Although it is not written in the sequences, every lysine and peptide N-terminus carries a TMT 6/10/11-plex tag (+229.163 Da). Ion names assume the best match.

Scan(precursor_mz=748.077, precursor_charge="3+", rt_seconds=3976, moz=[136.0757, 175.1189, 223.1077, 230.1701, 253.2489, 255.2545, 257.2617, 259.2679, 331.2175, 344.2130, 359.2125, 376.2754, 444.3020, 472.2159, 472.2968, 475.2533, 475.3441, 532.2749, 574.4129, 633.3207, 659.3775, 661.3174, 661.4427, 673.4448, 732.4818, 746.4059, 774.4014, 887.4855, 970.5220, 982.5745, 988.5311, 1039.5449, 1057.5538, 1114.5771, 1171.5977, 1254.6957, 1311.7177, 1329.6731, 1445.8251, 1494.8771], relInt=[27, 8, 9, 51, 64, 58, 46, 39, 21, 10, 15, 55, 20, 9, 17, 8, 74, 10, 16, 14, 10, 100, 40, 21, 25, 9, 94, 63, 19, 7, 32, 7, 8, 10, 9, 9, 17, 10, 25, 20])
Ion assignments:
| m/z | ion |
|---|---|
| 136.0757 | Y immonium |
| 230.1701 | intact tag |
| 344.2130 | b1 |
| 376.2754 | y1 |
| 475.2533 | b2 |
| 475.3441 | y2 |
| 532.2749 | b3 |
| 574.4129 | y3 |
| 633.3207 | a4 |
| 661.3174 | b4 |
| 661.4427 | y4 |
| 732.4818 | y5 |
| 746.4059 | a5 |
| 774.4014 | b5 |
| 887.4855 | b6 |
| 970.5220 | b7-H2O |
| 982.5745 | y7 |
| 988.5311 | b7 |
| 1057.5538 | b8-H2O |
| 1114.5771 | b9-H2O |
| 1171.5977 | b10-H2O |
| 1254.6957 | y11 |
| 1329.6731 | b12-H2O |
Candidate: NMGEILTSGGASYASVVK
Match probability: 0.99
Other contenders: none
PTMs: only the fixed ones; Molecular formula: C92[13C]8H166N22[15N]2O31S; Explained intensity: 63%; Backbone bonds with an ion: 13 of 17; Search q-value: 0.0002

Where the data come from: The biological source of the sample is Lathyrus oleraceus subsp. oleraceus. Recorded for this sample: material: seed protein isolate. Protease: trypsin. Spectrometer: Q Exactive.